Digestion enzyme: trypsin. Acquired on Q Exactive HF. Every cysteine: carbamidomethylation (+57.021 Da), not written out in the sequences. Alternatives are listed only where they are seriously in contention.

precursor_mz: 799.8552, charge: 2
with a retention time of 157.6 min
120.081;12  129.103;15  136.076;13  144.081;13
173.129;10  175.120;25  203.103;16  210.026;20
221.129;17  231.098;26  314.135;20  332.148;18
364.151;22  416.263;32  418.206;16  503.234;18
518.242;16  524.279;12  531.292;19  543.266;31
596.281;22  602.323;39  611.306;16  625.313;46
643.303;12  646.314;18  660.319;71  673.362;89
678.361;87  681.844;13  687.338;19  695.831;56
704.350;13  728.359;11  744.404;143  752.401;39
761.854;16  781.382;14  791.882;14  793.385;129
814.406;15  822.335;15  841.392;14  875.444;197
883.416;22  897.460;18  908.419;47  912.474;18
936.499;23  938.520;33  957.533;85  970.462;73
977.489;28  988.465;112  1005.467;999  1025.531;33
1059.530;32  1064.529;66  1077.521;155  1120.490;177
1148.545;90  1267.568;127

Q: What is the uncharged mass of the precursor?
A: From (m/z − 1.00728) × 2 we get 1597.696 Da.

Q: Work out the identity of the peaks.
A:
  120.081 F immonium
  175.120 y1
  203.103 a2
  231.098 b2
  314.135 b3-H2O
  332.148 b3
  364.151 internal TFD
  418.206 y4
  503.234 y9^2
  531.292 y5
  678.361 y6
  793.385 y7
  908.419 y8
  1005.467 y9
  1120.490 y10
  1267.568 y11

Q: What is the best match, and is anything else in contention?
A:
* TETFDPDDFLGGER 99%
Probably co-isolated: VKADRDESSPYAAMMAAADVAAR (3+, m/z 799.39): y4 416.263, y7 673.362, y8 744.404, b7 814.406, y9 875.444, y11 1077.521